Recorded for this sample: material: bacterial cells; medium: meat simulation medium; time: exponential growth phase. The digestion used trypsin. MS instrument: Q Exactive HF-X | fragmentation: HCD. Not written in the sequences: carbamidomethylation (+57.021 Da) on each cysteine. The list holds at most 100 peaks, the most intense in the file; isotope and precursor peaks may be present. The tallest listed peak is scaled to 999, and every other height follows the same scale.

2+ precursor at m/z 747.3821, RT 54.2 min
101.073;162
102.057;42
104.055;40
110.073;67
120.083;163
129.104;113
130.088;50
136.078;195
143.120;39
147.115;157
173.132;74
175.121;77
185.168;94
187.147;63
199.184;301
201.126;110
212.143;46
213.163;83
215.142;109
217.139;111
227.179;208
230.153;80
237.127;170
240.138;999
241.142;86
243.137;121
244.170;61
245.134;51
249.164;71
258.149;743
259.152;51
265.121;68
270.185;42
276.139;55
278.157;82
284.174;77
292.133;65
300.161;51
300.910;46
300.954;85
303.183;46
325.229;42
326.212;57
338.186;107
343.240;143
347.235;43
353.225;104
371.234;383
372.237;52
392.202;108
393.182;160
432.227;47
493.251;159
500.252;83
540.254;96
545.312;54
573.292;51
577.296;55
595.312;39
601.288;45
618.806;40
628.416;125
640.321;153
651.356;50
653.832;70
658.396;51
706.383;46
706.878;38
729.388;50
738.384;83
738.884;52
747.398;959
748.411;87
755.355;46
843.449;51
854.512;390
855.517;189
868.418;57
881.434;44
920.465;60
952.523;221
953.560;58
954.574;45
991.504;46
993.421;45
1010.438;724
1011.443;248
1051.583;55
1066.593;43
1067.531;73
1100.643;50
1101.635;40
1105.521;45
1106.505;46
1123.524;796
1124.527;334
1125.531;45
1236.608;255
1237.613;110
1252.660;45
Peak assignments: 240.138 -> b3-H2O | 1123.524 -> y10 | 258.149 -> b3 | 1010.438 -> y9 | 371.234 -> b4 | 1124.527 -> y10 isotope | 199.184 -> internal-IL-CO | 1236.608 -> y11 | 1011.443 -> y9 isotope | 227.179 -> internal-IL | 120.083 -> imm F | 493.251 -> y4 | 147.115 -> y1 | 640.321 -> y5 | 343.240 -> a4 | 129.104 -> y1-H2O | 1237.613 -> y11 isotope | 201.126 -> internal-SI | 392.202 -> y3 | 353.225 -> b4-H2O | 241.142 -> b3-H2O isotope | 278.157 -> y2 | 230.153 -> a3 | 173.132 -> internal-SI-CO | 372.237 -> b4 isotope | 259.152 -> b3 isotope | 130.088 -> y1-NH3 | 755.355 -> y6 | 1106.505 -> y10-NH3 | 1105.521 -> y10-H2O | 1125.531 -> y10 2nd isotope | 993.421 -> y9-NH3 | 104.055 -> imm M | 618.806 -> y11²⁺
Call: GSILIN(-nh3)GTDFTNMK (confidence 70%); something unlisted (confidence 30%)